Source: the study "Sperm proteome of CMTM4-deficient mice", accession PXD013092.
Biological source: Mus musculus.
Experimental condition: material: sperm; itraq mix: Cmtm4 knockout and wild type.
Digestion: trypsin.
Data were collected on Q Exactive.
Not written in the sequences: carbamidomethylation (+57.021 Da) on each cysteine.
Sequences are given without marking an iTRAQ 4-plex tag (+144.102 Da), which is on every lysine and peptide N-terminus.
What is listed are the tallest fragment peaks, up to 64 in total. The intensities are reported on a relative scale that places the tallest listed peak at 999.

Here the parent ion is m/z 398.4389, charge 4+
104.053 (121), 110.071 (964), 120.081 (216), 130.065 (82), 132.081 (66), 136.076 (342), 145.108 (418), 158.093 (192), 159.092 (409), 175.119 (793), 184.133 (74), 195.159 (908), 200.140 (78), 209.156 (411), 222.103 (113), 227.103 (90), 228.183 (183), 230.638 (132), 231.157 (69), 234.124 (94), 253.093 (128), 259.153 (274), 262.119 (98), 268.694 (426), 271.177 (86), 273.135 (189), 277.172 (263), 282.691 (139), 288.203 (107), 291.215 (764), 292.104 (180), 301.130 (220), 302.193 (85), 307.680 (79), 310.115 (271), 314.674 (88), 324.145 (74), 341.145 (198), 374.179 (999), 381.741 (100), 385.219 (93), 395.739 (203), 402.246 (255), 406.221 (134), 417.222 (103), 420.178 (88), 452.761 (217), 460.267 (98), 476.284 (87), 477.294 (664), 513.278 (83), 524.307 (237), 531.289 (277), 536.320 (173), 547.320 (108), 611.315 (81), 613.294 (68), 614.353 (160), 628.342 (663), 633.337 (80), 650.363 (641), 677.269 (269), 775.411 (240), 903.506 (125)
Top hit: NDMGDHYHWK (prob. 99%)
Elemental formula: C65[13C]6H99N19[15N]2O19S
Precursor error: -1.5 ppm
Share of listed intensity explained: 38%
Cleavages seen: 6 of 9
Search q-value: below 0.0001
Protein match: EF-hand domain-containing protein 1 (Efhc1, Q9D9T8)
Location: 157-166
Neutral mass: 1589.726 Da
Peak identities:
374.18  b2
110.07  immonium H
291.22  y1
477.29  y2
145.11  cleaved tag
159.09  immonium W
136.08  immonium Y
259.15  b1
310.12  int. GDH
677.27  b5
614.35  y3
230.64  y2-17^2+
104.05  immonium M
460.27  y2-17
307.68  y3^2+
231.16  a1